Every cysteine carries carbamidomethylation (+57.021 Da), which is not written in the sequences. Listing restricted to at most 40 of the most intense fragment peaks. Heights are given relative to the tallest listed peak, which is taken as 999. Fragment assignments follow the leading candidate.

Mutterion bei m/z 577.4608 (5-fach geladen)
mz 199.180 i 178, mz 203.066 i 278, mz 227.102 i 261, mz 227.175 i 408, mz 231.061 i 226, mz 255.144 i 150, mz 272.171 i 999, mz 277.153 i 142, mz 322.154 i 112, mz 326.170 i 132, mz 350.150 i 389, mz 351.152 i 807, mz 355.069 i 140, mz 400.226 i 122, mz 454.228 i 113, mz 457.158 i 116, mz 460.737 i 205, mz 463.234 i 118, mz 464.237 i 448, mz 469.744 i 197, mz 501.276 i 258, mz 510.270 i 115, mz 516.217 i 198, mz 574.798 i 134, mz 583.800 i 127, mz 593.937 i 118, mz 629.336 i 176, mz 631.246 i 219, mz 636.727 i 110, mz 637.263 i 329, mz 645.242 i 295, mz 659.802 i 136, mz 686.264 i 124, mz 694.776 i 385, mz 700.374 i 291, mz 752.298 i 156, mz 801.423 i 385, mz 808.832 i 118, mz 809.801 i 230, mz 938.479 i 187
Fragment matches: 272.171 = y2, 400.226 = y3, 501.276 = y4, 629.336 = y5, 700.374 = y6, 801.423 = y7, 938.479 = y8, 469.744 = y8(2+), 583.800 = y10(2+), 593.937 = y15(3+), 231.061 = b2, 457.158 = b4, 255.144 = y2-17, 460.737 = y8-18(2+), 510.270 = y9-18(2+), 574.798 = y10-18(2+), 203.066 = a2, 227.102 = PE internal, 326.170 = PEV internal, 454.228 = PEVQ internal
Suggested sequence: DDPEVQFSWFVDDVEVHTAQTQPR, carrying a potassium ion in place of a proton (+37.956 Da) at an undetermined site - toss-up
Observed mass: 2882.268 Da

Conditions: The digestion used trypsin. Mass spectrometer: Q Exactive. Fragmentation method: HCD.